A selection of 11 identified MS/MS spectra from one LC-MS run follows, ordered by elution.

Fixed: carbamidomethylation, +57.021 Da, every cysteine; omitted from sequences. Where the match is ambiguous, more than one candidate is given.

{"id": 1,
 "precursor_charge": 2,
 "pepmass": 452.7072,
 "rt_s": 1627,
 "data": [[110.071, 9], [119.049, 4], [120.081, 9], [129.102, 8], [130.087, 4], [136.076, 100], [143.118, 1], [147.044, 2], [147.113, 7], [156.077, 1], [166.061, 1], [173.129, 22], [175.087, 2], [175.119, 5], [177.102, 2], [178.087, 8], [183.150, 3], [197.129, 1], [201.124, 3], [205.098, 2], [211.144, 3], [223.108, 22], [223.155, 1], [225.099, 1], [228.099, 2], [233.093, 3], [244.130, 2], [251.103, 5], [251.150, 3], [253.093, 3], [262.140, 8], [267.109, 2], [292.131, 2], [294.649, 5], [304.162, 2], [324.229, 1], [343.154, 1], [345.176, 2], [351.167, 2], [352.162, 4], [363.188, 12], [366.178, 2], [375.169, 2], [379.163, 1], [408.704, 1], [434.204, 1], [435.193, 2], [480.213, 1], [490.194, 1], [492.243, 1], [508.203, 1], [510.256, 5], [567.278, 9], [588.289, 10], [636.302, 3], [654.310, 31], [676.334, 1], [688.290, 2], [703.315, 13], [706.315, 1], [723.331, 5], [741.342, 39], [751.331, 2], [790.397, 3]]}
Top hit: YSSGFTDK [secure, 99%]
Intensity explained: 67%
Bonds covered: 7 of 7
Order taken from the database: none
Assigned peaks: 147.113: y1, 262.140: y2, 363.188: y3, 510.256: y4, 567.278: y5, 654.310: y6, 741.342: y7, 251.103: b2, 129.102: y1-H2O, 130.087: y1-NH3, 244.130: y2-H2O, 345.176: y3-H2O, 492.243: y4-H2O, 636.302: y6-H2O, 723.331: y7-H2O, 233.093: b2-H2O, 223.108: a2, 177.102: internal GF-CO, 205.098: internal GF, 292.131: internal SGF, 379.163: internal SSGF, 120.081: F immonium, 136.076: Y immonium

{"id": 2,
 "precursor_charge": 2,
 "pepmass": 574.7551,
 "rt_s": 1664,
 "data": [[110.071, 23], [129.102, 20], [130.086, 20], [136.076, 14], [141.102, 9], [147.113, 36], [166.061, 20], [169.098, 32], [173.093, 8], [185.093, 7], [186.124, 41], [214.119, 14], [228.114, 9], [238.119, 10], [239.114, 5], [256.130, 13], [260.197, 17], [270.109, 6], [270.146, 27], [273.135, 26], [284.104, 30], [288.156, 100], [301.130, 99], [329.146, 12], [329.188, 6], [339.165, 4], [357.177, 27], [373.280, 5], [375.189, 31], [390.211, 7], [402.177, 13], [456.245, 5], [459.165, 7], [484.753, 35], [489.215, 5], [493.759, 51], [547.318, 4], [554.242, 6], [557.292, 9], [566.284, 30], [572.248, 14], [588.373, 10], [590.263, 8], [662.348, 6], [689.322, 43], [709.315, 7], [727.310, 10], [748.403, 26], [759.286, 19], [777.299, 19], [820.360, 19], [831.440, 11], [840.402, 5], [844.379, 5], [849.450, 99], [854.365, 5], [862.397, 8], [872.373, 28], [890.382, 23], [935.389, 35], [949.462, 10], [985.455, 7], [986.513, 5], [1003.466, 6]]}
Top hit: NVDMPSDSQR [probable, 90%]
Intensity explained: 14%
Bonds covered: 4 of 9
Order taken from the database: N1-V2, P5-D7, S8-R10
Assigned peaks: 390.211: y3, 689.322: y6, 820.360: y7, 935.389: y8, 214.119: b2, 329.146: b3, 186.124: a2

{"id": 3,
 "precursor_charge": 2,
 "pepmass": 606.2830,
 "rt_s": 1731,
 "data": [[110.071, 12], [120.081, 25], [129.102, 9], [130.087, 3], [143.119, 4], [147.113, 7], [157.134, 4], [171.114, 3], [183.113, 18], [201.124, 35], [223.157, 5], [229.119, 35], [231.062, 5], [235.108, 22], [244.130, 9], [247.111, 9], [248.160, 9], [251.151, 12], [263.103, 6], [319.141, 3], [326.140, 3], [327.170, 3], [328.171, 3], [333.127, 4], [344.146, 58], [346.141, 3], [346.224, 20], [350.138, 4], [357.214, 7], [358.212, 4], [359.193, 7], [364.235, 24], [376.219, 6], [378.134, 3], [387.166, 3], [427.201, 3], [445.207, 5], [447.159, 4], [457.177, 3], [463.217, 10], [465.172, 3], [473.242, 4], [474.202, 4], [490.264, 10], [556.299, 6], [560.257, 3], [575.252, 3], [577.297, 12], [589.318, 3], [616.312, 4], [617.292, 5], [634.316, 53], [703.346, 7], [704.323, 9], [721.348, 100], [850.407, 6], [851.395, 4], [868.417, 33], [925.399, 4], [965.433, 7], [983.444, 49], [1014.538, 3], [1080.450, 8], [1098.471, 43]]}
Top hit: LDDFSGSNQTK [secure, 99%]
Intensity explained: 72%
Bonds covered: 10 of 10
Order taken from the database: none
Assigned peaks: 147.113: y1, 248.160: y2, 376.219: y3, 490.264: y4, 577.297: y5, 634.316: y6, 721.348: y7, 868.417: y8, 983.444: y9, 1098.471: y10, 229.119: b2, 344.146: b3, 129.102: y1-H2O, 130.087: y1-NH3, 358.212: y3-H2O, 359.193: y3-NH3, 616.312: y6-H2O, 617.292: y6-NH3, 704.323: y7-NH3, 850.407: y8-H2O, 851.395: y8-NH3, 965.433: y9-H2O, 201.124: a2, 231.062: internal DD, 235.108: internal FS, 263.103: internal DF, 350.138: internal DFS, 387.166: internal GSNQ, 120.081: F immonium

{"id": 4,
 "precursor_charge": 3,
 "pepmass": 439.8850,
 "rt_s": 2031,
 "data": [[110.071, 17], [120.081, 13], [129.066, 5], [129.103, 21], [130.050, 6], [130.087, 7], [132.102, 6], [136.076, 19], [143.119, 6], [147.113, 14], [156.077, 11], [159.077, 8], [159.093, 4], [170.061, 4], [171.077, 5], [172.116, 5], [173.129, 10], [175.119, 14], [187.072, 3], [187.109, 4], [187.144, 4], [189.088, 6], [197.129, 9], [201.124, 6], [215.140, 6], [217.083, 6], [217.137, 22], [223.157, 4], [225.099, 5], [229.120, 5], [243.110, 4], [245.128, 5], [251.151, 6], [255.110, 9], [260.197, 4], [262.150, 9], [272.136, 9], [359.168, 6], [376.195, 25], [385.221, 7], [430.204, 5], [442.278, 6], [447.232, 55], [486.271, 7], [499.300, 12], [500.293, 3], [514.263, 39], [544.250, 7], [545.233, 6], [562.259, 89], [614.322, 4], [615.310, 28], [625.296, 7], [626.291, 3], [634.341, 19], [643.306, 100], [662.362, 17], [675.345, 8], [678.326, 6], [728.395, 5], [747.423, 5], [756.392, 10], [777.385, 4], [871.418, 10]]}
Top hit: DRLEELDANSR [secure, 99%]
Intensity explained: 61%
Bonds covered: 9 of 10
Order taken from the database: D1-R2
Assigned peaks: 175.119: y1, 262.150: y2, 376.195: y3, 447.232: y4, 562.259: y5, 675.345: y6, 272.136: b2, 385.221: b3, 514.263: b4, 643.306: b5, 756.392: b6, 871.418: b7, 245.128: y2-NH3, 359.168: y3-NH3, 430.204: y4-NH3, 544.250: y5-H2O, 545.233: y5-NH3, 255.110: b2-NH3, 625.296: b5-H2O, 486.271: a4, 615.310: a5, 728.395: a6, 159.077: internal DA-CO, 187.072: internal DA, 201.124: internal LD-CO, 229.120: internal LD

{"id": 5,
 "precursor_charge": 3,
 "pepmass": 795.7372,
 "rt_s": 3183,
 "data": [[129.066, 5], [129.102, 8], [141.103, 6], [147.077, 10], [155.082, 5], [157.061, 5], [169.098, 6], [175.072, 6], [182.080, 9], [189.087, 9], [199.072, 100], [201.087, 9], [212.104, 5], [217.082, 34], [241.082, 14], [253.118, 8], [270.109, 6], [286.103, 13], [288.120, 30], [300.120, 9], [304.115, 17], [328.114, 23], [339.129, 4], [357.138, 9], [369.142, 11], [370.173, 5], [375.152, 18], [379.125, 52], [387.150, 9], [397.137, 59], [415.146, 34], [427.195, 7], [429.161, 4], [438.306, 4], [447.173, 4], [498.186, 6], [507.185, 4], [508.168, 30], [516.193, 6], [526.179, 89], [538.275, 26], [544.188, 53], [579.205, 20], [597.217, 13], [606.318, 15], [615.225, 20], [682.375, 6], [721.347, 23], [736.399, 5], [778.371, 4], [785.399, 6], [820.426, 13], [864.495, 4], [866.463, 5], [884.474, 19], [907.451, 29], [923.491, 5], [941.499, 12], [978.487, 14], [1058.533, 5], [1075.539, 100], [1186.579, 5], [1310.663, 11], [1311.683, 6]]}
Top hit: DTTEKPLVGPGSQPASVDSSSAVR [probable, 90%]
Intensity explained: 41%
Bonds covered: 11 of 23
Order taken from the database: D1-T2, T3-E4, K5-L7, P10-Q13, S19-R24
Assigned peaks: 606.318: y6, 721.347: y7, 820.426: y8, 907.451: y9, 978.487: y10, 1075.539: y11, 538.275: y11^2, 217.082: b2, 447.173: b4, 785.399: b7, 884.474: b8, 941.499: b9, 1310.663: b13, 1186.579: y12-NH3, 199.072: b2-H2O, 300.120: b3-H2O, 429.161: b4-H2O, 866.463: b8-H2O, 923.491: b9-H2O, 189.087: a2, 212.104: internal GPG, 370.173: internal PGSQ, 438.306: internal KPLV

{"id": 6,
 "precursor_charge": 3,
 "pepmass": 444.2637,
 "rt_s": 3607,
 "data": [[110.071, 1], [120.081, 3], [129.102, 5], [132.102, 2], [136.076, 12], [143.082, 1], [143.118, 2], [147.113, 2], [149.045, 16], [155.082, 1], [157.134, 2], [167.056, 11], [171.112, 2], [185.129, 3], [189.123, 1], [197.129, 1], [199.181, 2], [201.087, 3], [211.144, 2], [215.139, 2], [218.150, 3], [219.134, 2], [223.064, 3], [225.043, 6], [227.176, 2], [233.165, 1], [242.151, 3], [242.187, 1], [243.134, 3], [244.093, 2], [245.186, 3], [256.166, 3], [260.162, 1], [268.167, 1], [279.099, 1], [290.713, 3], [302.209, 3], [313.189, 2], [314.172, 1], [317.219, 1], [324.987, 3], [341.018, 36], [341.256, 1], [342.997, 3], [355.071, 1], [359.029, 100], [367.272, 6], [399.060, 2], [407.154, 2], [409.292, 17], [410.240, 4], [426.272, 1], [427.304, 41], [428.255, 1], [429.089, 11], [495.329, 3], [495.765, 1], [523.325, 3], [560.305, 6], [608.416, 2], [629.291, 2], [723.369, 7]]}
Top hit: IKVPGIYDQVAK [probable, 90%]
Intensity explained: 13%
Bonds covered: 8 of 11
Order taken from the database: I1-K2, P4-G5, D8-Q9
Assigned peaks: 147.113: y1, 218.150: y2, 317.219: y3, 560.305: y5, 723.369: y6, 495.765: y9^2, 242.187: b2, 341.256: b3, 495.329: b5, 608.416: b6, 129.102: y1-H2O, 428.255: y4-NH3, 211.144: b4-NH3^2, 136.076: Y immonium

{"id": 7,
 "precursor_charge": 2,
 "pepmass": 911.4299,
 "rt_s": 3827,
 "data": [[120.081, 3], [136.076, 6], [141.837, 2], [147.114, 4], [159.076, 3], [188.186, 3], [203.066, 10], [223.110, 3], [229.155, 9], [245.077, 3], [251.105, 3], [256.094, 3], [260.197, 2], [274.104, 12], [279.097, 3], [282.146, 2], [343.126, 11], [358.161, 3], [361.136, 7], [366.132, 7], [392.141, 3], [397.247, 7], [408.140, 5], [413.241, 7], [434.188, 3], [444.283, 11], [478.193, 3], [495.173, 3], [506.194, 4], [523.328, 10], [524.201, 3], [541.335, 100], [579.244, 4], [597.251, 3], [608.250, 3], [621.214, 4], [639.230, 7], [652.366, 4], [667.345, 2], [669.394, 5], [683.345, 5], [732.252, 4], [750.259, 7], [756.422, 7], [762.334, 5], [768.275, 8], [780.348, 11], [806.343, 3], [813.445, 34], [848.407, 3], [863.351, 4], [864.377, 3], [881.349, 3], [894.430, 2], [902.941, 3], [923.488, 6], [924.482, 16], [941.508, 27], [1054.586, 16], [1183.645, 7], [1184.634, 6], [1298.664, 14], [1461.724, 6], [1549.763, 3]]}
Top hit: SDASYDEIQGSQPPSLK [secure, 99%]
Intensity explained: 80%
Bonds covered: 14 of 16
Order taken from the database: S1-D2, P14-S15
Assigned peaks: 147.114: y1, 260.197: y2, 444.283: y4, 541.335: y5, 669.394: y6, 756.422: y7, 813.445: y8, 941.508: y9, 1054.586: y10, 1183.645: y11, 1298.664: y12, 1461.724: y13, 203.066: b2, 274.104: b3, 361.136: b4, 524.201: b5, 639.230: b6, 768.275: b7, 881.349: b8, 523.328: y5-H2O, 652.366: y6-NH3, 923.488: y9-H2O, 924.482: y9-NH3, 256.094: b3-H2O, 343.126: b4-H2O, 506.194: b5-H2O, 621.214: b6-H2O, 750.259: b7-H2O, 863.351: b8-H2O, 159.076: internal AS, 223.110: internal SY-CO, 245.077: internal DE, 251.105: internal SY, 279.097: internal YD, 282.146: internal PPS, 358.161: internal DEI, 366.132: internal SYD, 408.140: internal YDE, 495.173: internal SYDE, 136.076: Y immonium

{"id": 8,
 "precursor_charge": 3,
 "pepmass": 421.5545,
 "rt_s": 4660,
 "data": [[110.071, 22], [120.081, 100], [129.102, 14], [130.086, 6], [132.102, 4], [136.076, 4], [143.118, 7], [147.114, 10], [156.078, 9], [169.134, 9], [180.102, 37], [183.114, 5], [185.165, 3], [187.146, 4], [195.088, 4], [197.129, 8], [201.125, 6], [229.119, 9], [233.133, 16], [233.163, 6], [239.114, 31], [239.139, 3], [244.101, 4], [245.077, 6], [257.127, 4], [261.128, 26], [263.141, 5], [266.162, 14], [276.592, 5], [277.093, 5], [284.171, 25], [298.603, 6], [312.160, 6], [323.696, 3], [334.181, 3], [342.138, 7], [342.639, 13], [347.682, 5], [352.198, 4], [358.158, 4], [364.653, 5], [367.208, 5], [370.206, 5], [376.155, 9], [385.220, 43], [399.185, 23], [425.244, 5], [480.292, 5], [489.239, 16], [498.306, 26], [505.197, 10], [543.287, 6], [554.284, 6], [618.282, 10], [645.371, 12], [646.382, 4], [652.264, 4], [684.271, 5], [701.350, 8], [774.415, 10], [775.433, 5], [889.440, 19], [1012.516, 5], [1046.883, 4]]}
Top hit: IM[+15.9949]LDEFITHK [secure, 99%]
Intensity explained: 67%
Bonds covered: 8 of 9
Order taken from the database: I1-M2
Assigned peaks: 147.114: y1, 284.171: y2, 385.220: y3, 498.306: y4, 645.371: y5, 774.415: y6, 889.440: y7, 261.128: b2, 489.239: b4, 618.282: b5, 129.102: y1-H2O, 130.086: y1-NH3, 266.162: y2-H2O, 367.208: y3-H2O, 480.292: y4-H2O, 197.129: b2-CH4SO, 554.284: b5-CH4SO, 701.350: b6-CH4SO, 233.133: a2, 201.125: internal LD-CO, 229.119: internal LD, 239.114: internal TH, 245.077: internal DE, 352.198: internal ITH, 376.155: internal M[+15.9949]LD, 505.197: internal M[+15.9949]LDE, 110.071: H immonium, 120.081: F immonium

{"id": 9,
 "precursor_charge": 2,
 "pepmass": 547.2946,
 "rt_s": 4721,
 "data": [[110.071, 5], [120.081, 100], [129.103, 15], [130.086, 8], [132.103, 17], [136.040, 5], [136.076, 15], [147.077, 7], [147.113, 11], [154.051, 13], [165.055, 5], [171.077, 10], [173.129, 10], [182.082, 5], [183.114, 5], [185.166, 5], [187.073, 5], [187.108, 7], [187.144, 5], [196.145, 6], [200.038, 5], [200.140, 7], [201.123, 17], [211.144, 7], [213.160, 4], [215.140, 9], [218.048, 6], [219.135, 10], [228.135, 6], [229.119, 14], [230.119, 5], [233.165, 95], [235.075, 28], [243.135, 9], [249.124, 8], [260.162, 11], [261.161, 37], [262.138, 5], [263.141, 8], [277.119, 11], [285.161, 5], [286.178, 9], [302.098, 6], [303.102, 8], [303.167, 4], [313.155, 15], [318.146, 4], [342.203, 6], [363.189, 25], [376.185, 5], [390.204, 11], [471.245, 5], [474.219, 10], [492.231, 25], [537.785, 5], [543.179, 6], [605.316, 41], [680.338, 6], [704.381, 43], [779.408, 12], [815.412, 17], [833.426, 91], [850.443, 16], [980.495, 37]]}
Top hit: LFEVIETDK [secure, 99%]
Intensity explained: 68%
Bonds covered: 8 of 8
Order taken from the database: none
Assigned peaks: 147.113: y1, 262.138: y2, 363.189: y3, 492.231: y4, 605.316: y5, 704.381: y6, 833.426: y7, 980.495: y8, 261.161: b2, 390.204: b3, 129.103: y1-H2O, 130.086: y1-NH3, 474.219: y4-H2O, 815.412: y7-H2O, 233.165: a2, 185.166: internal VI-CO, 201.123: internal EV-CO, 213.160: internal VI, 215.140: internal IE-CO, 229.119: internal EV, 243.135: internal IE, 249.124: internal FE-CO, 277.119: internal FE, 342.203: internal EVI, 376.185: internal FEV, 471.245: internal EVIE, 120.081: F immonium

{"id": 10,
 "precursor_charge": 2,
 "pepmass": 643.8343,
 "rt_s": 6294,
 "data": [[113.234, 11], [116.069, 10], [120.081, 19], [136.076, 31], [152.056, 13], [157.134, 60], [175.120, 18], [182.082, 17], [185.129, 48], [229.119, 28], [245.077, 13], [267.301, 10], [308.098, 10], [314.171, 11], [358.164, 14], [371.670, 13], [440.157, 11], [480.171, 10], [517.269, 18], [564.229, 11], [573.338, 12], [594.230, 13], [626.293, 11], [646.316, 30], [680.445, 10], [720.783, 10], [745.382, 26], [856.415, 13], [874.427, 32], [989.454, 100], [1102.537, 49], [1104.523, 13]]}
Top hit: ALIDEVENLDR [secure, 99%]
Intensity explained: 63%
Bonds covered: 7 of 10
Order taken from the database: A1-L2, N8-D10
Assigned peaks: 175.120: y1, 517.269: y4, 646.316: y5, 745.382: y6, 874.427: y7, 989.454: y8, 1102.537: y9, 185.129: b2, 856.415: y7-H2O, 157.134: a2, 229.119: internal ID, 245.077: internal DE

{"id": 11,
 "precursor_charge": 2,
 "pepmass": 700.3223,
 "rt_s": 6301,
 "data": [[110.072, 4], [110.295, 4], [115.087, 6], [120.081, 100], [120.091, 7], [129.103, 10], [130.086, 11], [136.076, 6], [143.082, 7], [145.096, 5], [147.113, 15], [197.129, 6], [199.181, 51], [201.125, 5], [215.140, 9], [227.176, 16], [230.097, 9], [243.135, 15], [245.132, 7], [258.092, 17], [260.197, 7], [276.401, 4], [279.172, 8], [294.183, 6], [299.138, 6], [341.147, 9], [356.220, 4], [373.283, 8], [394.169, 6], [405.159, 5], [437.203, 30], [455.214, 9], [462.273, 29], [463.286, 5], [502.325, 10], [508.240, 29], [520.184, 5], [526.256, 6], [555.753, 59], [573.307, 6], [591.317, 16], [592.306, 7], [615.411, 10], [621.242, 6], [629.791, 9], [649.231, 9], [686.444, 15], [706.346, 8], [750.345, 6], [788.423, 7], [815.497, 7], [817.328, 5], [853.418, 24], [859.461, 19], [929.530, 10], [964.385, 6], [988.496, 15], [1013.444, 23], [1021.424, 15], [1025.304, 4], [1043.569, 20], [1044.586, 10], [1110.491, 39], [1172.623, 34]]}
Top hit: AAFPCFDEPAFK [secure, 99%]
Intensity explained: 43%
Bonds covered: 9 of 11
Order taken from the database: P9-A10
Assigned peaks: 147.113: y1, 294.183: y2, 462.273: y4, 591.317: y5, 706.346: y6, 853.418: y7, 1013.444: y8, 1110.491: y9, 555.753: y9^2, 143.082: b2, 129.103: y1-H2O, 130.086: y1-NH3, 573.307: y5-H2O, 115.087: a2, 405.159: internal FPC, 520.184: internal PCFD, 649.231: internal PCFDE, 120.081: F immonium

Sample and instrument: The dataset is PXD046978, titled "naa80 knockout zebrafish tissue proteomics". Sample: Danio rerio. Zebrafish carrying CRISPR knockout alleles of naa80, the actin N-terminal acetyltransferase, were used to test whether Naa80 acetylates actins in vivo. Skeletal muscle, heart and gut from wild-type, heterozygous and homozygous (two allele) adult fish were analysed by shotgun proteomics to read actin N-terminal acetylation status. Conditions of this sample: material: gut; genotype: wild type. For digestion, trypsin was used. Which instrument and fragmentation? Orbitrap Exploris 480 and HCD.